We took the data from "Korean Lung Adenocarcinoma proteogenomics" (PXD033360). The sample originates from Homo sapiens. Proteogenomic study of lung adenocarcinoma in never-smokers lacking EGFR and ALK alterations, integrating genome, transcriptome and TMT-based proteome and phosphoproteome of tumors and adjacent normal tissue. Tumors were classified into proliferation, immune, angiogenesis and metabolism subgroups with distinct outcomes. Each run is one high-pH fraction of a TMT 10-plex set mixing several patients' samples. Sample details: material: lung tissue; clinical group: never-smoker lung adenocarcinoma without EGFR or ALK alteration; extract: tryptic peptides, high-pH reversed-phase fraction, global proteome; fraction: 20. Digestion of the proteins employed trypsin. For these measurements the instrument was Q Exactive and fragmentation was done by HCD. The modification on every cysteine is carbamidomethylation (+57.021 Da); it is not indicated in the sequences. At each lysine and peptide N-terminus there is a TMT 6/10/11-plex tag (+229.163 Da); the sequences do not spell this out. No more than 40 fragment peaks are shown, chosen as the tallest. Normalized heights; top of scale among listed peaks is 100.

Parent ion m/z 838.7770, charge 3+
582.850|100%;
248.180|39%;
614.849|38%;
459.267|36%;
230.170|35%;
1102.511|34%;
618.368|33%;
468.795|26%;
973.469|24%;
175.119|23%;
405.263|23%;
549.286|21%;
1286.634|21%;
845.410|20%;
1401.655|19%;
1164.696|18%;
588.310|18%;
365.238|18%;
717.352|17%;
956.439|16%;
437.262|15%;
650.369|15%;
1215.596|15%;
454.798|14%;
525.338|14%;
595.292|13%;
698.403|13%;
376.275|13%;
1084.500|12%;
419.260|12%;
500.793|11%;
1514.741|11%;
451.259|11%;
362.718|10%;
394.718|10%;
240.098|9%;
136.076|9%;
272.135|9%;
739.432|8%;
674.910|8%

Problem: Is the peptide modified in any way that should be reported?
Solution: Yes, it is modified: oxidation on M4.

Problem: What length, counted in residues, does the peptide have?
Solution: Its length is 20 residues.

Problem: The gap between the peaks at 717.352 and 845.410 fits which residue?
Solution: Gap 128.058: glutamine (Q), residue mass 128.059.

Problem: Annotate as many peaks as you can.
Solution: y1+ 175.119, y4+ 459.267, y5+ 588.310, y6+ 717.352, y7+ 845.410, y8+ 973.469, y9+ 1102.511, y10+ 1215.596, y11+ 1286.634, y12+ 1401.655, y13+ 1514.741, b5++ 394.718, b6++ 451.259, b7++ 500.793, b9++ 614.849, b10++ 650.369, y2-NH3+ 272.135, y8-NH3+ 956.439, y9-H2O+ 1084.500, b9-CH4SO+ 1164.696, b11-NH3++ 698.403, intact tag 230.170

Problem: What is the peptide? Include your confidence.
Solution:
1) RTPM[+15.9949]GIVLDALEQQEEGINR, 0.99

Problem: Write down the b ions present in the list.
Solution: b5, b6, b7, b9 and b10.